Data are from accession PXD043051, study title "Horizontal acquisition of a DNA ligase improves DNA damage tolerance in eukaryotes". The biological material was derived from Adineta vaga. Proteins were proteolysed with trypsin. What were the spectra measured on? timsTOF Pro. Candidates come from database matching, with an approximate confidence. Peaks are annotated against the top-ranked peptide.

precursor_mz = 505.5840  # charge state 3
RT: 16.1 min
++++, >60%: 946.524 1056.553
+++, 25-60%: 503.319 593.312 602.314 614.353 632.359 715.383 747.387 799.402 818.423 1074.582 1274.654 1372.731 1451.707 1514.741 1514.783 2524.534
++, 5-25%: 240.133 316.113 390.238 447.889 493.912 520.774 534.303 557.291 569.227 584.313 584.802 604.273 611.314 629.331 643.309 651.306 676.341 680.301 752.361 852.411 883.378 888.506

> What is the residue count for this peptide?
13 residues.

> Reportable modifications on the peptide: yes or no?
Yes, cyclisation to pyroglutamate on the N-terminus.

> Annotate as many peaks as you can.
y3 at 390.238, y4 at 503.319, y5 at 632.359, y6 at 747.387, y7 at 818.423, y8 at 946.524, y9 at 1074.582, y10^2 at 602.314, y11 at 1274.654, b5 at 569.227, b8 at 883.378, y5-H2O at 614.353, y9-H2O at 1056.553, y10-H2O^2 at 593.312, y11-NH3^2 at 629.331, b6-NH3 at 680.301, precursor at 1514.741, internal ADE at 316.113

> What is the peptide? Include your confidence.
(pyro)-QEAEQKADELKDK (confident, 99%)

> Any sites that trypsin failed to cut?
Total missed: 2 (after K6 and K11).

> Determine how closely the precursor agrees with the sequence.
The computed m/z is 505.5826; the error is therefore +2.7 ppm.